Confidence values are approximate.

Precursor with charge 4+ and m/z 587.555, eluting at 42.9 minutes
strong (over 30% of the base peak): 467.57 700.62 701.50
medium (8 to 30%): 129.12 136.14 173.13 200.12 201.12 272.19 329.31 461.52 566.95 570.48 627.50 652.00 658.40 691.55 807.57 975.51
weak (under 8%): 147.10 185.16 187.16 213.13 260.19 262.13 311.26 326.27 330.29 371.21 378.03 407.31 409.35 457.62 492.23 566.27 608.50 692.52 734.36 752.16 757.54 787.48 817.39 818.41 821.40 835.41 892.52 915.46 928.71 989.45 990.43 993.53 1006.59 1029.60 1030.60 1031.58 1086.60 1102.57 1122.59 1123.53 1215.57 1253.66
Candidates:
- AQEYLETLPSGEHSGVNKFLK	very high, 99%
Molecular formula: C105H163N27O34
Cleavages seen: 13 of 20
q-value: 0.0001
From protein: DENN domain-containing protein 2A (Dennd2a, Q8C4S8)
Species: Mus musculus
Measured neutral mass: 2346.191 Da
Residues the ladder does not order: A1-Q2, L5-E6, G11-E12, S14-K18
Ion assignments: 129.12 y_1-18, 136.14 Y immonium, 147.10 y_1, 200.12 b_2, 260.19 y_2, 311.26 b_3-18, 329.31 b_3, 407.31 y_3, 461.52 y_13-18(3+), 467.57 y_13(3+), 492.23 b_4, 566.95 b_10(2+), 608.50 y_11(2+), 652.00 y_12(2+), 691.55 y_13-18(2+), 700.62 y_13(2+), 734.36 b_6, 787.48 y_7-18, 807.57 y_15(2+), 817.39 b_7-18, 835.41 b_7, 892.52 y_8, 928.71 y_17(2+), 1029.60 y_9, 1030.60 y_9 M+1, 1215.57 y_11

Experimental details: Sampled organism(s): Mus musculus. Peptides were generated by digestion with trypsin. How were the spectra acquired? On Orbitrap Fusion, using HCD. Low-resolution MS/MS; allow 0.5 m/z on fragment masses.